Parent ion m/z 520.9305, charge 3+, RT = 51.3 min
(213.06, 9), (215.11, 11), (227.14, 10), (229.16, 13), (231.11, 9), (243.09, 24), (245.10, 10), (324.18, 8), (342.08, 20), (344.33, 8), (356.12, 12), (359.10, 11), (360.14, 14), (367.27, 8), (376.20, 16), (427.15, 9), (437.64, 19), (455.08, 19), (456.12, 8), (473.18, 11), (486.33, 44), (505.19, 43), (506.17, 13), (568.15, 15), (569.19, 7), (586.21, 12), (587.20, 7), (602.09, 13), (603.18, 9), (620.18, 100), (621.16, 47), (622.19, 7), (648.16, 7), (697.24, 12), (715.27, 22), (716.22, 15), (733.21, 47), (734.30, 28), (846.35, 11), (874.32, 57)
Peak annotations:
* 620.18 = y5
* 733.21 = y6
* 621.16 = y5 isotope
* 505.19 = y4
* 734.30 = y6 isotope
* 715.27 = b6
* 342.08 = b3-H2O
* 455.08 = b4-H2O
* 376.20 = y3
* 568.15 = b5-H2O
* 360.14 = b3
* 506.17 = y4 isotope
* 697.24 = b6-H2O
* 586.21 = b5
* 359.10 = y3-NH3
* 846.35 = y7
* 473.18 = b4
* 245.10 = y2-NH3
* 213.06 = b2-H2O
* 231.11 = b2
* 367.27 = y6^2
* 569.19 = b5-H2O isotope
Interpretation: ETEILEILDENSR
Probability: 0.99
Mods: none; Mass error: +1.1 ppm; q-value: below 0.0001; From protein: Uncharacterized HTH-type transcriptional regulator YugG (yugG, O05236); Position in protein: 7-19; Precursor neutral mass: 1559.770 Da; Order taken from the database: E1-T2, N11-R13

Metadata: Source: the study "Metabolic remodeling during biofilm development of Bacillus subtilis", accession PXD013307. Biological source: Bacillus subtilis subsp. subtilis NCIB 3610 = ATCC 6051 = DSM 10. Sample details: strain: NCIB 3610; material: pellicle biofilm cells; time: 28 h. The enzyme used for digestion was trypsin. Which fragmentation method? HCD. Low-resolution MS/MS; allow 0.5 m/z on fragment masses.